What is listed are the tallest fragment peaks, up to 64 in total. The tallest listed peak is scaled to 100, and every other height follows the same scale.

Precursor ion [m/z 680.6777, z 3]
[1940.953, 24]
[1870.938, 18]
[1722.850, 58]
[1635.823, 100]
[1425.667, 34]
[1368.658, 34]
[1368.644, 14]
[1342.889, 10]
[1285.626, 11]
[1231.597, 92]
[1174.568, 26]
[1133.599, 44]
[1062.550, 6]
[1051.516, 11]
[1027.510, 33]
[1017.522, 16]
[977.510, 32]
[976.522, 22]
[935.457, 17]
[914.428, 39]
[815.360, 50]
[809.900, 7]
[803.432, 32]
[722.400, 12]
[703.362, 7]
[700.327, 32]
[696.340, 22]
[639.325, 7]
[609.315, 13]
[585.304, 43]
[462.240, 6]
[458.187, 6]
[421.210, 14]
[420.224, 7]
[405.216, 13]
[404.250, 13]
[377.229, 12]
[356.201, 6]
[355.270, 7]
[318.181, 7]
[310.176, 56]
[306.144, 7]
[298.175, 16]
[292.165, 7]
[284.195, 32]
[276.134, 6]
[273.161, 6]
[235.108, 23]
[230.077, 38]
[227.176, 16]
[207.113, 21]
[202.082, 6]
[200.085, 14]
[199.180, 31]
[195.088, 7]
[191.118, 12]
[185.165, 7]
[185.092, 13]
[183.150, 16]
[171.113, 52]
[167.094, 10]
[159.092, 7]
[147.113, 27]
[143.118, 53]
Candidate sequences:
1. VAFSPLGHGFLVDDFQYK (prob. 0.99)
Monoisotopic mass: 2039.0153 Da; Error: -2.0 ppm; Matched intensity: 65%; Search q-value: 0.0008; Precursor neutral mass: 2039.011 Da; Specificity: one end was not made by the enzyme; Residues the ladder does not order: P5-L6, F15-Q16
Fragment ions:
147.113	y1
310.176	y2
585.304	y4
700.327	y5
815.360	y6
914.428	y7
1027.510	y8
1174.568	y9
1231.597	y10
1368.658	y11
1425.667	y12
1635.823	y14
1722.850	y15
935.457	y16++
1940.953	y17
171.113	b2
318.181	b3
405.216	b4
292.165	y2-H2O
420.224	y3-H2O
421.210	y3-NH3
809.900	y14-NH3++
143.118	a2
167.094	internal GH-CO
185.092	internal SP
195.088	internal GH
207.113	internal FS-CO
235.108	internal FS
276.134	internal FQ
298.175	internal SPL
306.144	internal AFS
609.315	internal PLGHGF

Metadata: Sample from Verticillium dahliae JR2. Sample conditions: strain: JR2; material: mycelium; medium: potato dextrose medium; time: 72 h growth; extract: GFP-Trap affinity pull-down. The proteins had been digested by trypsin. Source instrument: Q Exactive HF. Peaks come from MaxQuant's processed lists, in which most multiply charged fragments are given as 1+.